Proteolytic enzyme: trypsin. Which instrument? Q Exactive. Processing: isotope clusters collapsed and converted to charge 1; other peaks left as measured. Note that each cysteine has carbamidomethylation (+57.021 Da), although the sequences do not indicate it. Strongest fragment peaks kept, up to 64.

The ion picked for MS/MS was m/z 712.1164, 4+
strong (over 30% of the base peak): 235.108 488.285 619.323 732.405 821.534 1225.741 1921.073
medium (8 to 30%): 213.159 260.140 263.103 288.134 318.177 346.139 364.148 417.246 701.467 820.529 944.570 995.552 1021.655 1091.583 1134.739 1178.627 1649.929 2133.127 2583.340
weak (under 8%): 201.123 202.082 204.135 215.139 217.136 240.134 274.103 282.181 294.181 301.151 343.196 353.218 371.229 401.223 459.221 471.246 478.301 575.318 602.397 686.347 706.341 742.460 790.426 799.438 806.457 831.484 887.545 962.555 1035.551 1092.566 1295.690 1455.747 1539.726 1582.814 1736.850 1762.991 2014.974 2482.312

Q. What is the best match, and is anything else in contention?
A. DFTLDELKEYDGLKSPYVLMAVNGK
Confidence in the match: almost certain

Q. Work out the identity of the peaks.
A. 204.135 y2, 318.177 y3, 417.246 y4, 488.285 y5, 619.323 y6, 732.405 y7, 831.484 y8, 1091.583 y10, 1178.627 y11, 2482.312 y22, 2583.340 y23, 263.103 b2, 364.148 b3, 1539.726 b13, 2014.974 b17, 301.151 y3-17, 346.139 b3-18, 459.221 b4-18, 1736.850 b15-18, 235.108 a2, 353.218 int ELK-18, 371.229 int ELK, 471.246 int LDEL

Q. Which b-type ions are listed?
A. b2, b3, b13 and b17.

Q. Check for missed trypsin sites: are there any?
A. n = 2; after K8 and K14.

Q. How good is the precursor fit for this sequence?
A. The calculated m/z equals 712.1137; accordingly, the error equals +3.8 ppm.

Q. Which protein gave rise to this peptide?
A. Cytochrome b5 heme-binding domain-containing protein (NEMVEDRAFT_v1g87603, A7RN50), residues 15 to 39.